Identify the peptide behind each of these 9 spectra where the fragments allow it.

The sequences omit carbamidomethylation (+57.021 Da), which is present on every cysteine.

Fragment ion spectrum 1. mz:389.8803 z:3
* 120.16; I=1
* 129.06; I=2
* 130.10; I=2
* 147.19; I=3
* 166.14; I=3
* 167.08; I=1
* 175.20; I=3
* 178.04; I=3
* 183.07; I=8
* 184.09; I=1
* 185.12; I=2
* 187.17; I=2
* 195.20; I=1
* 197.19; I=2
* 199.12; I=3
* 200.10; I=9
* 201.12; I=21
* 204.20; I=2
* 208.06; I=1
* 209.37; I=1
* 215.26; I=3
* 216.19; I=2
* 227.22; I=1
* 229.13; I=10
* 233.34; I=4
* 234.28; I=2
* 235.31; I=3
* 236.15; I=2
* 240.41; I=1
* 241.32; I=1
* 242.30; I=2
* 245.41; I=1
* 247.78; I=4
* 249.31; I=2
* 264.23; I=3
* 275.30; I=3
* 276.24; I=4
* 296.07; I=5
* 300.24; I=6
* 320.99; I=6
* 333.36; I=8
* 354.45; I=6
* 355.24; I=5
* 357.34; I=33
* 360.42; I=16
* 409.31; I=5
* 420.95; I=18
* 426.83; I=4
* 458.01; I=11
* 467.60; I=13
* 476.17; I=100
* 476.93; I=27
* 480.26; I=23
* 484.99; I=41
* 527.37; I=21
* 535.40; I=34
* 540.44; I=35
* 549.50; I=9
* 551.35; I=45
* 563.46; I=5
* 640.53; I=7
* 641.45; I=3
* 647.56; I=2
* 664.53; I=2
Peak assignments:
mz,ion
147.19,y1
333.36,y2
527.37,y4
640.53,y5
320.99,y5^2
420.95,y7^2
484.99,y8^2
200.10,b2
300.24,a3
Sequence: AQQSLLGHWK
Confidence in the match: 99%
Error: -0.5 ppm
Explained intensity: 19%
Measured neutral mass: 1166.619 Da

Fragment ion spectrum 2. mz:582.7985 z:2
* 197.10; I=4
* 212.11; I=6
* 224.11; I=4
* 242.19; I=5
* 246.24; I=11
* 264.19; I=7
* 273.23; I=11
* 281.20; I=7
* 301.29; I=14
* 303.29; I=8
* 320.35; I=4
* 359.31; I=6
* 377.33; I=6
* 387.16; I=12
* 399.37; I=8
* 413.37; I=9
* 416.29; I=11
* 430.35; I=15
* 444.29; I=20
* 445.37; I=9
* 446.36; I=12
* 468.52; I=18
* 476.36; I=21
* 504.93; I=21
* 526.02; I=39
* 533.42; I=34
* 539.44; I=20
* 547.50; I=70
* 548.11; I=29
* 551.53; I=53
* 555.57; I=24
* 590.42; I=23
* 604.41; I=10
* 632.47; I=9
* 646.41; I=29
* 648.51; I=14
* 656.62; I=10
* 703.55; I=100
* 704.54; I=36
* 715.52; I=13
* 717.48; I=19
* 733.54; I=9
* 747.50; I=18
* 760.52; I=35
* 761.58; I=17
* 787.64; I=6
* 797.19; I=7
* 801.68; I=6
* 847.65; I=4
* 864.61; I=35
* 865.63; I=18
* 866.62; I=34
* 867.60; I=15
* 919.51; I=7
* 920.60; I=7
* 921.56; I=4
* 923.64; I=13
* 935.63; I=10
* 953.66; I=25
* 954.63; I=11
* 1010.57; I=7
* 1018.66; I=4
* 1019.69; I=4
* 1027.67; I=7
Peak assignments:
mz,ion
303.29,y3
632.47,y6
760.52,y8
923.64,y9
242.19,b2
476.36,b4
533.42,b5
648.51,b6
747.50,b7
224.11,b2-18
377.33,a3
761.58,y8 13C
Sequence: QIYAGDVDVGK
Confidence in the match: 90%
Error: +0.2 ppm
Explained intensity: 17%
Measured neutral mass: 1163.582 Da

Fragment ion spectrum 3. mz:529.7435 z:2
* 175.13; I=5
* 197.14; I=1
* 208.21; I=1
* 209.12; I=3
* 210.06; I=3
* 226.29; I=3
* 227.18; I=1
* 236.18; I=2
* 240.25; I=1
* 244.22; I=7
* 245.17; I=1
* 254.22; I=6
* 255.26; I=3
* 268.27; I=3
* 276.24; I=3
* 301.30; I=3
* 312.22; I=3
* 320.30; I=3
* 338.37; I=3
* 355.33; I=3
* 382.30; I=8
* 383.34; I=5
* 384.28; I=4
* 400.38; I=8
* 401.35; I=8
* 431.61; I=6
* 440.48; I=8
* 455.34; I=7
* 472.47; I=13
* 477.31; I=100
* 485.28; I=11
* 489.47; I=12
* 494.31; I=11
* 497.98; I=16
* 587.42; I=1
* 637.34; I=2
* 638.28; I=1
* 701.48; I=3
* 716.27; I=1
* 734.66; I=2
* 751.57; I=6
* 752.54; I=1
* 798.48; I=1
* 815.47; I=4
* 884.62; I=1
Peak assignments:
mz,ion
175.13,y1
312.22,y2
440.48,y3
701.48,y5
815.47,y6
244.22,b2
226.29,b2-18
455.34,b4-17
472.47,y7^2 or b4
Sequence: DKNNM[Oxidation]QHR
Confidence in the match: 99%
Error: +0.1 ppm
Explained intensity: 18%
Measured neutral mass: 1057.472 Da

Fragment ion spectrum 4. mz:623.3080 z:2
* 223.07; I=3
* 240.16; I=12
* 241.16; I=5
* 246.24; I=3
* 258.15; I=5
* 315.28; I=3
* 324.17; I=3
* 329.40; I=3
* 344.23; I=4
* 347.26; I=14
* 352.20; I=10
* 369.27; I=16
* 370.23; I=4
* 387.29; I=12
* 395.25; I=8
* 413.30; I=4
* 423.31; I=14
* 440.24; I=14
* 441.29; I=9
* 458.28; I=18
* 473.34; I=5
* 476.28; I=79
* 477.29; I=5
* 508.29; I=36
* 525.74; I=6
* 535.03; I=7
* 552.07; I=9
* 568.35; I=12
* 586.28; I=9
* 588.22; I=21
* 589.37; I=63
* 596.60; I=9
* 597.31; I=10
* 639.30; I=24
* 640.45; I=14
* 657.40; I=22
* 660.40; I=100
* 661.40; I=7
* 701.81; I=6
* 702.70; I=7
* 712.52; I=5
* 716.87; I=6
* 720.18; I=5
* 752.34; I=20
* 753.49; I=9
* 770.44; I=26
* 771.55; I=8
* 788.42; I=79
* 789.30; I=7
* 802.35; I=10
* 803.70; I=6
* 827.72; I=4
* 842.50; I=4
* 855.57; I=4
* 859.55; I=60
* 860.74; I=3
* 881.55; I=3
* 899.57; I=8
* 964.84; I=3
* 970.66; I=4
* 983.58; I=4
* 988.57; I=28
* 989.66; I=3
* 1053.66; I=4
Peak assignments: nothing assigned
Sequence: no reliable match
Measured neutral mass: 1244.601 Da

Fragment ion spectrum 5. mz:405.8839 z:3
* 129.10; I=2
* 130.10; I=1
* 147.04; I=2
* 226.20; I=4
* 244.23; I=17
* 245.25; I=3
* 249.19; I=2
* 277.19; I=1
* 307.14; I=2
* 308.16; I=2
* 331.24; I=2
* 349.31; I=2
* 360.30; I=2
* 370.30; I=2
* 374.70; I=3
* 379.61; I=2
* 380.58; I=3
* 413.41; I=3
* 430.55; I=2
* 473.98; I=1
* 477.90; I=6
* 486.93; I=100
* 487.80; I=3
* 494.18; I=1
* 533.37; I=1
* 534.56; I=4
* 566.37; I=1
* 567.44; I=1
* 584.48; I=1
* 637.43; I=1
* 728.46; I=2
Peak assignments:
mz,ion
226.20,y2-18
Sequence: FPIEGGQKDPK
Confidence in the match: 99%
Error: +0.3 ppm
Explained intensity: 2%
Measured neutral mass: 1214.630 Da

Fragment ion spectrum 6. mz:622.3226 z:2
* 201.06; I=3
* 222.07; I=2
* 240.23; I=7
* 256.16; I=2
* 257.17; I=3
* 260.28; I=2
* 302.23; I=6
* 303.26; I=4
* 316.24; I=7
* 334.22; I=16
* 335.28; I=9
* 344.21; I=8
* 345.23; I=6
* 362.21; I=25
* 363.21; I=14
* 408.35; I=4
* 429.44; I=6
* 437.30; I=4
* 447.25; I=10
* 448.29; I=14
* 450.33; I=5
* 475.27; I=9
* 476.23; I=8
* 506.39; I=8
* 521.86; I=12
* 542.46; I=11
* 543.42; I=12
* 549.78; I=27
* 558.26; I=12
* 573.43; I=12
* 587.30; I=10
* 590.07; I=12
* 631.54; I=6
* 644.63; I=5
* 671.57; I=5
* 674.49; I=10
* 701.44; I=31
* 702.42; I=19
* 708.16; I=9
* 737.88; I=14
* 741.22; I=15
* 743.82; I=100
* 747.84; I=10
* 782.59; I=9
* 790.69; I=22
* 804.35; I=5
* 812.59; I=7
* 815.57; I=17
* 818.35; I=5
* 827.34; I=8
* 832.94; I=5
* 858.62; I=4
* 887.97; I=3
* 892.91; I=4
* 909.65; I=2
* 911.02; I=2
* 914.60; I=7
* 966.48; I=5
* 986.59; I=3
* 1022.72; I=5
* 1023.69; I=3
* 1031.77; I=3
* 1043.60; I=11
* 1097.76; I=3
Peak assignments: nothing assigned
Sequence: unassigned
Measured neutral mass: 1242.631 Da

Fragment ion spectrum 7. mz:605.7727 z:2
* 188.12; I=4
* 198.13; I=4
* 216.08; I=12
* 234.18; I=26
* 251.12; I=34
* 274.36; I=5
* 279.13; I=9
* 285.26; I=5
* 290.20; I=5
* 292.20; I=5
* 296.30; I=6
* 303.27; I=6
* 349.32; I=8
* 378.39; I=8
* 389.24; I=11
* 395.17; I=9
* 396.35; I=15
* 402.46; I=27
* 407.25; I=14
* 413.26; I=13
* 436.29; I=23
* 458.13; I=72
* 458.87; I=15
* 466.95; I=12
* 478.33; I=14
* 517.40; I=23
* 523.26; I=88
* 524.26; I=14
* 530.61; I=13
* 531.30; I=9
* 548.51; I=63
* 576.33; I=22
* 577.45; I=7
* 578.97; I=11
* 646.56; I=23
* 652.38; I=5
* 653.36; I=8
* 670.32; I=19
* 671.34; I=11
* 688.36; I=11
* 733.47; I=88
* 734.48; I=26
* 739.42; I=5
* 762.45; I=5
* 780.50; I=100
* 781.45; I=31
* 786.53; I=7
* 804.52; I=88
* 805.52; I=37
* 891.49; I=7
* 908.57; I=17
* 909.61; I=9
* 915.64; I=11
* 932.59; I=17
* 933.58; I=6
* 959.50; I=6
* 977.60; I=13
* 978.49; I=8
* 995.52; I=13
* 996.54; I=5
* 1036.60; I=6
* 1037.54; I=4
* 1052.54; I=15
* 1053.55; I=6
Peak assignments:
mz,ion
234.18,y2
349.32,y3
436.29,y4
523.26,y5
780.50,y7
908.57,y8
995.52,y9
1052.54,y10
216.08,b3
303.27,b4
688.36,b7
576.33,y6-18
762.45,y7-18
891.49,y8-17
198.13,b3-18
285.26,b4-18
413.26,b5-18
670.32,b7-18
959.50,b10-18
188.12,a3
977.60,b10 or y9-18
524.26,y5 13C
577.45,y6-18 13C
781.45,y7 13C
909.61,y8 13C
996.54,y9 13C
1053.55,y10 13C
Sequence: TGGSQWASSDSK
Confidence in the match: 95%
Error: +3.8 ppm
Explained intensity: 40%
Measured neutral mass: 1209.531 Da

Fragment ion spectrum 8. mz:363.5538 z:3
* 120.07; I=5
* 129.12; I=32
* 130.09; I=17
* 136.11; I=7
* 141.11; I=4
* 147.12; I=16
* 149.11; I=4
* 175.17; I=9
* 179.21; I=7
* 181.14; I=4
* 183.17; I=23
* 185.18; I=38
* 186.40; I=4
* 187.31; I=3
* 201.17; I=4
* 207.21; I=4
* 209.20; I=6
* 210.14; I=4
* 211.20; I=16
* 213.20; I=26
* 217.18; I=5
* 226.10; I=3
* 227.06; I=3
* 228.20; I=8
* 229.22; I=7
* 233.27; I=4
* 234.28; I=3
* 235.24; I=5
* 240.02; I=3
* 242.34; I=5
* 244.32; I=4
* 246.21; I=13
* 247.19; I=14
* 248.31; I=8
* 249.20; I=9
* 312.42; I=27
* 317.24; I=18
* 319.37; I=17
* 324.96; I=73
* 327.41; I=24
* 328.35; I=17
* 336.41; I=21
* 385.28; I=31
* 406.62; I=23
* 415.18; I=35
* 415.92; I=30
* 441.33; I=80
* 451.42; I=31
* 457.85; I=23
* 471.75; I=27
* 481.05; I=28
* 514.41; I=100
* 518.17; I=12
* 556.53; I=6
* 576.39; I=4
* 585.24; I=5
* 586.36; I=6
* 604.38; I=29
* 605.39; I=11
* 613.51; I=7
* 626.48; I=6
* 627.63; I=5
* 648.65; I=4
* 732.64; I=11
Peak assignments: nothing assigned
Sequence: unknown
Measured neutral mass: 1087.640 Da

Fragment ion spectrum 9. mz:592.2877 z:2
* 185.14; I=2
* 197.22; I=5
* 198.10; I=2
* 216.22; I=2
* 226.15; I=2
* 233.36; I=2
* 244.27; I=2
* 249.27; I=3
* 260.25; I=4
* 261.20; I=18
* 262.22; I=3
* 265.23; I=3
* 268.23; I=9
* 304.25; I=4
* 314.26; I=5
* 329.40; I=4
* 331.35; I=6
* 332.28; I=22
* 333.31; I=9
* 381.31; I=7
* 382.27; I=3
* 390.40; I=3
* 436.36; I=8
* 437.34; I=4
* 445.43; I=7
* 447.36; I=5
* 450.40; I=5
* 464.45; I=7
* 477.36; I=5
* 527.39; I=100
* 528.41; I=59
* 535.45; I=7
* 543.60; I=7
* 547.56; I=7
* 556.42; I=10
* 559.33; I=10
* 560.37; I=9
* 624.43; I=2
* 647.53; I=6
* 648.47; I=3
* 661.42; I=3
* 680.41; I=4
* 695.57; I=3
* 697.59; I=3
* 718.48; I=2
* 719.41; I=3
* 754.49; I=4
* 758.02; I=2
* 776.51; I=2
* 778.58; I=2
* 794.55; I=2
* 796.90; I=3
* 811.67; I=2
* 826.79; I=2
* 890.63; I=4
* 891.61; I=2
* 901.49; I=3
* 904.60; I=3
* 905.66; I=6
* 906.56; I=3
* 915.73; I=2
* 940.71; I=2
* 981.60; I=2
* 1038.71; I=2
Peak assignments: nothing assigned
Sequence: no confident match
Measured neutral mass: 1182.561 Da

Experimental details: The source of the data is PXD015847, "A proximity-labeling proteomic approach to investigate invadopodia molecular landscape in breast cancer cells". In terms of species, the sample is from Homo sapiens. BioID proximity biotinylation was used to map the in-cell neighbours of the invadopodia protein Tks5 in MDA-MB-231 breast cancer cells seeded on gelatin. Biotinylated proteins captured from cells expressing full-length Tks5-BirA*, PX-domain-deleted Tks5-BirA* (short form, not localized to invadopodia) or BirA* alone were compared by label-free quantification, with biological duplicates each injected three times. Protease used: trypsin. The instrument used was LTQ Orbitrap Velos. Low-resolution MS/MS; allow 0.5 m/z on fragment masses.